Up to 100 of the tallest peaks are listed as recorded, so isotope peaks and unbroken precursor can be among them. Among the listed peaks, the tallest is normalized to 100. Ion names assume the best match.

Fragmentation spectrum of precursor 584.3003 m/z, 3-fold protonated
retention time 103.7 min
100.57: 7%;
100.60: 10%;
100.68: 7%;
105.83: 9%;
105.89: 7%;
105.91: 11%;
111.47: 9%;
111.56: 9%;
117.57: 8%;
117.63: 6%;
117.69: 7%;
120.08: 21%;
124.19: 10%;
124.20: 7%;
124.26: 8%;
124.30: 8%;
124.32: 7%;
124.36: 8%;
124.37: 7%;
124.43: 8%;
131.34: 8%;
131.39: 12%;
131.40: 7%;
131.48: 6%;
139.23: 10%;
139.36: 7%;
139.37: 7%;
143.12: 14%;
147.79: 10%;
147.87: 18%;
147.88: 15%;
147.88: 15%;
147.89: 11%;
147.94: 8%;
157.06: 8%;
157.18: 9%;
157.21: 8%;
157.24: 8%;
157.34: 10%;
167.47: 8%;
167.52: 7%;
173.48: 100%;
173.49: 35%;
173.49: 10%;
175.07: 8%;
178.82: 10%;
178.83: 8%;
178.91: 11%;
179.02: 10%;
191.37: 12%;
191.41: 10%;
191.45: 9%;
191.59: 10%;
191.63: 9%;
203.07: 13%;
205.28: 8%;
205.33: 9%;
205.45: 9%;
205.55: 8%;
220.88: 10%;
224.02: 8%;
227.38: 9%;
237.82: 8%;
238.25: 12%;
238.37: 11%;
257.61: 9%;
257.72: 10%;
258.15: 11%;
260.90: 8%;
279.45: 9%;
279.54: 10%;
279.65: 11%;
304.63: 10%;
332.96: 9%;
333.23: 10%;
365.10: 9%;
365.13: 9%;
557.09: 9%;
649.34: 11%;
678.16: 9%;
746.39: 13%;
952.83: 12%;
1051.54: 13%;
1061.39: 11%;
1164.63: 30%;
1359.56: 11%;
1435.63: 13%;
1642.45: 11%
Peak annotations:
- y8, 1051.54
- y9, 1164.63
- b2, 203.07
- a2, 175.07
Best match: SDGDIVLDLYDEIRK
How sure: possible
Next best: nothing close

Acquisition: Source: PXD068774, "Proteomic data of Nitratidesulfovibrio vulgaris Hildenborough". Sampled organism(s): Nitratidesulfovibrio vulgaris str. Hildenborough. Experimental condition: strain: Hildenborough DSM 644; material: whole cell pellet; treatment: no sulfamethoxazole; dose: 0 µM; medium: hydrogen, acetate, sulfate; time: day 31, late stationary phase; extract: tryptic digest of crude extract. Enzymatic digestion was performed using trypsin. Run on Orbitrap Fusion, fragmented with HCD.